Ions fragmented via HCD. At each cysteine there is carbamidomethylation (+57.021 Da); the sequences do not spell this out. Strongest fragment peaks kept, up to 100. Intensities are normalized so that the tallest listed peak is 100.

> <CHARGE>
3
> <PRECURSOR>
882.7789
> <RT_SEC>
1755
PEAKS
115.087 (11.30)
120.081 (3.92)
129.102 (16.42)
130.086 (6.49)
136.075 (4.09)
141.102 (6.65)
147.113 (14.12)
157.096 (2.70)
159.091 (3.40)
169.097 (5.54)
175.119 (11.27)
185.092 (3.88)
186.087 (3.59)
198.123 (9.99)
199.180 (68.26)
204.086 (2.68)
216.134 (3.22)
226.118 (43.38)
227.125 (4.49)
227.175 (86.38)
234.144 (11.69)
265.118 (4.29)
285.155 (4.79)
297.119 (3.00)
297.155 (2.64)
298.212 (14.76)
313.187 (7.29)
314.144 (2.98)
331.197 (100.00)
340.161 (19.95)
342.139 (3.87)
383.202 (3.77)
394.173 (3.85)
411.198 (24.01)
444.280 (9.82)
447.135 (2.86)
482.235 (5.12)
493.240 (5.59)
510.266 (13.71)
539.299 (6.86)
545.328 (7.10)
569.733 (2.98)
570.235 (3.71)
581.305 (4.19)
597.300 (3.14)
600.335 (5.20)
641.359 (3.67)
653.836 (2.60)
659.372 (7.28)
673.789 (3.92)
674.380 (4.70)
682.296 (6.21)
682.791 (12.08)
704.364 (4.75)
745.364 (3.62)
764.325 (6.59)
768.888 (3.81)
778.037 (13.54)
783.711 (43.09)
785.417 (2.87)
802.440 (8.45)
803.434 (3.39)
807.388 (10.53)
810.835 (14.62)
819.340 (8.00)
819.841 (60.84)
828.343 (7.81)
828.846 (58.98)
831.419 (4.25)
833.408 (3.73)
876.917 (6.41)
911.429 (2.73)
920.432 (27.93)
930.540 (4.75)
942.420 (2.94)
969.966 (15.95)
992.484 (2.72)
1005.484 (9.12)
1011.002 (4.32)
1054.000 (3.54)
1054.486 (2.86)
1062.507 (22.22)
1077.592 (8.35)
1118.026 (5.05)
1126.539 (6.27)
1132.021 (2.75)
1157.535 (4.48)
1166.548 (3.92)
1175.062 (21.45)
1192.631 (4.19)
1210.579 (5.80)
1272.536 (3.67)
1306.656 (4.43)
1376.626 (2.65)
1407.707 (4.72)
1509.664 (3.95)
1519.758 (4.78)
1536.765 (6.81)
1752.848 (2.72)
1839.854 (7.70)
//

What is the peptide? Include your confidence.
LLAPQNAVSSEETNDFKQETLPSK (confidence 0.99)

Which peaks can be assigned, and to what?
120.081 [immonium F] | 129.102 [y1-H2O+] | 130.086 [y1-NH3+] | 141.102 [int. AP-CO] | 147.113 [y1+] | 157.096 [y3-H2O++] | 169.097 [int. AP] | 185.092 [int. PS] | 186.087 [int. NA] | 198.123 [int. PQ-CO] | 199.180 [a2+] | 216.134 [y2-H2O+] | 226.118 [int. PQ] | 227.175 [b2+] | 234.144 [y2+] | 285.155 [int. NAV] | 297.155 [int. APQ] | 298.212 [b3+] | 313.187 [y3-H2O+] | 314.144 [int. QNA] | 331.197 [y3+] | 340.161 [int. PQN] | 411.198 [int. APQN] | 444.280 [y4+] | 510.266 [int. PQNAV] | 539.299 [y9++] | 545.328 [y5+] | 597.300 [int. PQNAVS] | 653.836 [y11++] | 704.364 [y12++] | 783.711 [y21+++] | 807.388 [y22+++] | 833.408 [y14++] | 876.917 [y15++] | 911.429 [y16-H2O++] | 920.432 [y16++] | 969.966 [y17++] | 1005.484 [y18++] | 1054.000 [y19-NH3++] | 1062.507 [y19++] | 1077.592 [y9+] | 1118.026 [y20-NH3++] | 1126.539 [y20++] | 1166.548 [y21-NH3++] | 1175.062 [y21++] | 1210.579 [y22++] | 1306.656 [y11+] | 1407.707 [y12+] | 1839.854 [y16+]